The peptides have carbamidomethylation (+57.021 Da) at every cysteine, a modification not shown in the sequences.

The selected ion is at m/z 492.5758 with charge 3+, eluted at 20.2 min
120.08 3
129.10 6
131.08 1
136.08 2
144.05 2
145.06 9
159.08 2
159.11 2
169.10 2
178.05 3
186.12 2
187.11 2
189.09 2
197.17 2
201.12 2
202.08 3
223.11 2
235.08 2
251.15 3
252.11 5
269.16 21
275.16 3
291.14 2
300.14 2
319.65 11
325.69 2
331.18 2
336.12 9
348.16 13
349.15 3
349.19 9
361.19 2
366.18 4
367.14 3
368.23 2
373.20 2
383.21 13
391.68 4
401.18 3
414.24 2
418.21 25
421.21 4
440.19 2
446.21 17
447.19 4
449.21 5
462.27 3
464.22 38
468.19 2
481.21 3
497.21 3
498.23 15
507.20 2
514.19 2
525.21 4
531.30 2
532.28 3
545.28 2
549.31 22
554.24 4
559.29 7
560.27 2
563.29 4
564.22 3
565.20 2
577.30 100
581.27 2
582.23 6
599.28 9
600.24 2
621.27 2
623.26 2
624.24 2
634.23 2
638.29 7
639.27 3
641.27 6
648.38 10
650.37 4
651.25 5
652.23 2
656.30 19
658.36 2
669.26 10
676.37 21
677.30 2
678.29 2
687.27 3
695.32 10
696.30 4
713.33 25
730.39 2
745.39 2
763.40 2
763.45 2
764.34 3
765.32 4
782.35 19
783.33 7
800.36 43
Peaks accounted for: 269.16 -> y(2), 383.21 -> y(3), 498.23 -> y(4), 599.28 -> y(5), 300.14 -> y(5)^2+, 656.30 -> y(6), 713.33 -> y(7), 800.36 -> y(8), 186.12 -> b(2), 349.19 -> b(3), 464.22 -> b(4), 577.30 -> b(5), 676.37 -> b(6), 763.40 -> b(7), 251.15 -> y(2)-H2O, 366.18 -> y(3)-NH3, 481.21 -> y(4)-NH3, 581.27 -> y(5)-H2O, 291.14 -> y(5)-H2O^2+, 638.29 -> y(6)-H2O, 639.27 -> y(6)-NH3, 319.65 -> y(6)-H2O^2+, 695.32 -> y(7)-H2O, 696.30 -> y(7)-NH3, 348.16 -> y(7)-H2O^2+, 782.35 -> y(8)-H2O, 783.33 -> y(8)-NH3, 391.68 -> y(8)-H2O^2+, 169.10 -> b(2)-NH3, 331.18 -> b(3)-H2O, 446.21 -> b(4)-H2O, 447.19 -> b(4)-NH3, 559.29 -> b(5)-H2O, 560.27 -> b(5)-NH3, 658.36 -> b(6)-H2O, 745.39 -> b(7)-H2O, 373.20 -> b(7)-H2O^2+, 549.31 -> a(5), 648.38 -> a(6), 131.08 -> internal GT-CO, 145.06 -> internal SG, 159.08 -> internal GT, 159.11 -> internal VS-CO, 187.11 -> internal VS, 202.08 -> internal SGG, 252.11 -> internal NH, 336.12 -> internal GYD, 367.14 -> internal DNH, 449.21 -> internal GYDI, 468.19 -> internal TDNH, 136.08 -> Y immonium
Match: KGYDIVSGGTDNHL
Confidence: secure
Molecular formula: C63H98N18O23
Theoretical neutral mass: 1474.7052 Da
Precursor error: +0.2 ppm
Share of listed intensity explained: 76%
Cleavages seen: 11 of 13
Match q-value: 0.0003
Taxon: Kuenenia stuttgartiensis
Observed mass: 1474.706 Da
Residues the ladder does not order: K1-G2, H13-L14

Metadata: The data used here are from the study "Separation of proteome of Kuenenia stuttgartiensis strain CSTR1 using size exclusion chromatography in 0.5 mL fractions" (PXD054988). This one is from Candidatus Kuenenia stuttgartensis. Recorded for this sample: run type: fraction series; strain: CSTR1; material: cell extract; extract: size exclusion fraction F18 (0.5 mL); fraction: F18. The proteins underwent trypsin digestion. MS2 spectra: HCD, acquired on Orbitrap Fusion.